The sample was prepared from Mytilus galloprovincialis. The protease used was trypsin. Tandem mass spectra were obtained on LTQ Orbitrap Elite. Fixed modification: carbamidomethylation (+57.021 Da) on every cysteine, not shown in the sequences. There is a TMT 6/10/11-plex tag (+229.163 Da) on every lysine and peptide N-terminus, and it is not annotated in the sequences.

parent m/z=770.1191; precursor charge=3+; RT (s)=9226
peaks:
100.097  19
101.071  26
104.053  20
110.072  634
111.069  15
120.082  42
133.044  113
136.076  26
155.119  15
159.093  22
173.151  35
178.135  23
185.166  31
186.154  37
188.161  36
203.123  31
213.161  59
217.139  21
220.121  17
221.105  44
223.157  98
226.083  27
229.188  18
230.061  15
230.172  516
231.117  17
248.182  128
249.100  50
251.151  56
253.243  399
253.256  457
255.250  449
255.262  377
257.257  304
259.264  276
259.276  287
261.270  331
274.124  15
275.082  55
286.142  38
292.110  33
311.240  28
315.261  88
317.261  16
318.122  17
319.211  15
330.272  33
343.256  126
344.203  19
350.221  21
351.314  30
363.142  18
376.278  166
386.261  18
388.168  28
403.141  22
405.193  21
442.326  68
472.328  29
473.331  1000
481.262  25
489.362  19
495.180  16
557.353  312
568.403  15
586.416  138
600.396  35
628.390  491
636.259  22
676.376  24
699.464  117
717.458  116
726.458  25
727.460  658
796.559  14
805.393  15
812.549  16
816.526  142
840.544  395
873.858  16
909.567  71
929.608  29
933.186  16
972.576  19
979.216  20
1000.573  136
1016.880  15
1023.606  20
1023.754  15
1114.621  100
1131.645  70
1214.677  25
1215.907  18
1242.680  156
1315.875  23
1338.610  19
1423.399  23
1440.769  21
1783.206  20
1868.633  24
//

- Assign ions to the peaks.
  376.28 y1 +K
473.33 y2 +P
586.42 y3 +L
717.46 y4 +M
816.53 y5 +V
929.61 y6 +I
343.26 b1 +I
442.33 b2 +V
557.35 b3 +D
628.39 b4 +A
727.46 b5 +V
840.54 b6 +L
1000.57 b7 +C
1114.62 b8 +N
1242.68 b9 +Q
568.40 y3-H2O
315.26 a1
600.40 a4
699.46 a5
812.55 a6
972.58 a7
1214.68 a9
185.17 int. VL-CO
203.12 int. VM-CO
213.16 int. VL
223.16 int. HI-CO
231.12 int. VM
251.15 int. HI
274.12 int. LC
275.08 int. CN
286.14 int. VDA
344.20 int. IVM
350.22 int. HIV
388.17 int. LCN
403.14 int. CNQ
481.26 int. HIVM
101.07 immonium Q
104.05 immonium M
110.07 immonium H
133.04 immonium C(cam)
230.17 cleaved tag

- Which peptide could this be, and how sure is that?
  IVDAVLCNQHIVMLPK [0.99]

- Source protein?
  All-trans-retinol dehydrogenase (NAD+) (MGAL_10B071857, A0A8B6CKL4), residues 254 to 269.

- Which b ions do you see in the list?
  b1, b2, b3, b4, b5, b6, b7, b8 and b9.

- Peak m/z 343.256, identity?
  The signal at m/z 343.256 is annotated b1: the first residue (I), charge 1+.